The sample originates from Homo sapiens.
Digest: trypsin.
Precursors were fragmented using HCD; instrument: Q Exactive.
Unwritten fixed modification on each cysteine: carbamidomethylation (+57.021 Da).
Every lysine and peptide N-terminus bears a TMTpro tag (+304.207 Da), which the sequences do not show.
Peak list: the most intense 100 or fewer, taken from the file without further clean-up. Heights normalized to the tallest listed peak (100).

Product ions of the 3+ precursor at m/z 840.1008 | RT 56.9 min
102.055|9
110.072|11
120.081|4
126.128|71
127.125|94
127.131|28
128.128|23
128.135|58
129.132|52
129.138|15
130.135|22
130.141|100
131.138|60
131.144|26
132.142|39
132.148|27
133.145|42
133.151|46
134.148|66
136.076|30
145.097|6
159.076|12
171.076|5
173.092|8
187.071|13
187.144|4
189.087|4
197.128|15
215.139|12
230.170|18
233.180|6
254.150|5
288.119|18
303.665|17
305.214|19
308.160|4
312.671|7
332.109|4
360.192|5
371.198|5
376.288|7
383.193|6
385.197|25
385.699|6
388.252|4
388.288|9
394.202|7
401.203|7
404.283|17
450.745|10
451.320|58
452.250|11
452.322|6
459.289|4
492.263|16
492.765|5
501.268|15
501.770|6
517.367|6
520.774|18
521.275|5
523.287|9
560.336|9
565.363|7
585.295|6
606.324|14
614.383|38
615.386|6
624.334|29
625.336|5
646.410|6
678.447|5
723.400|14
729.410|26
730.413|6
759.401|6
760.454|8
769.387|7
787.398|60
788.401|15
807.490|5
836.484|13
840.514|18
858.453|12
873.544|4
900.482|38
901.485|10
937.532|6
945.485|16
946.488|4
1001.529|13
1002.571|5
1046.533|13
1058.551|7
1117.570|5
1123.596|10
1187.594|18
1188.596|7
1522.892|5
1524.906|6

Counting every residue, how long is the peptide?
Number of residues: 17.

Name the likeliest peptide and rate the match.
M[Oxidation]ATYLTGELTATSEDYK, 99%

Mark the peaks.
102.055 immonium E
126.128 reporter
127.125 reporter
127.131 reporter
128.128 reporter
128.135 reporter
129.132 reporter
129.138 reporter
130.135 reporter
130.141 reporter
131.138 reporter
131.144 reporter
132.142 reporter
132.148 reporter
133.145 reporter
133.151 reporter
134.148 reporter
136.076 immonium Y
145.097 int AT-CO
159.076 int TG
171.076 int TS-H2O
173.092 int AT
187.071 int GE
187.144 int LT-CO
189.087 int TS
197.128 int LT-H2O
215.139 int LT
288.119 int TGE
305.214 cleaved tag
332.109 int SED
401.203 int LTGE
451.320 y1
452.250 b1
452.322 y1 13C
459.289 b2-CH4SO
523.287 b2
560.336 b3-CH4SO
606.324 b3-H2O
614.383 y2
615.386 y2 13C
624.334 b3
625.336 b3 13C
723.400 b4-CH4SO
729.410 y3
730.413 y3 13C
759.401 a4
769.387 b4-H2O
787.398 b4
788.401 b4 13C
836.484 b5-CH4SO
858.453 y4
900.482 b5
901.485 b5 13C
937.532 b6-CH4SO
945.485 y5
946.488 y5 13C
1001.529 b6
1046.533 y6
1058.551 b7
1117.570 y7
1123.596 b8-CH4SO
1187.594 b8
1188.596 b8 13C

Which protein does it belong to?
Biogenesis of lysosome-related organelles complex 1 subunit 2 (BLOC1S2, Q6QNY1), residues 48 to 64.

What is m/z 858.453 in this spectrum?
That's y4 at m/z 858.453, in other words the last 4 residues (EDYK), charge 1+.

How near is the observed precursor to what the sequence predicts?
The error is 0.0 ppm relative to the theoretical m/z of 840.1008.

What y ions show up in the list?
y1, y2, y3, y4, y5, y6 and y7.